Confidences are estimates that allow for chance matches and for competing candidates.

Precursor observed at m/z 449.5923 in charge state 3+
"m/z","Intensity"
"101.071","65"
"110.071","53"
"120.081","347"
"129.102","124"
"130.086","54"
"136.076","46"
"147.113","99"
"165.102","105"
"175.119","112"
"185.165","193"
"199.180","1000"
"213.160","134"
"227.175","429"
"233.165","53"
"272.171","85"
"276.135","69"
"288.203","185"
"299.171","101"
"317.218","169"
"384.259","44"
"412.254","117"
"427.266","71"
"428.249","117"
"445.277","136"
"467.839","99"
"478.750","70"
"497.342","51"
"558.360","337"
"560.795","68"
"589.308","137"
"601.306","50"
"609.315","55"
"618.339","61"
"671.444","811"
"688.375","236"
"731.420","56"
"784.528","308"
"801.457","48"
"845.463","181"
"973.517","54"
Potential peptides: {"LLFQNLW[Dioxidation]KPR": "highly likely"}
Chemical formula: C64H99N17O15
Monoisotopic mass: 1345.7507 Da
Precursor mass error: +3.3 ppm
Bond coverage: 7 of 9
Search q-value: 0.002
Protein: Eukaryotic translation initiation factor 4E type 2 (EIF4E2, O60573)
Position in protein: 232-241
Measured neutral mass: 1345.755 Da
Fragment assignments:
y1 175.119
y2 272.171
y4 618.339
y5 731.420
y6 845.463
y7 973.517
y8^2 560.795
b2 227.175
y4-NH3 601.306
y7-NH3^2 478.750
a2 199.180
immonium Q 101.071
immonium F 120.081

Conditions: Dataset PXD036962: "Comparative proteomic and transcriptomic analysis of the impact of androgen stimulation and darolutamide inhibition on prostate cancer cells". The sample material stems from Homo sapiens. Recorded for this sample: strain: VCaP; material: prostate cancer cell line. Peptides were produced with trypsin as the protease. Instrument: Q Exactive Plus (fragmentation by HCD).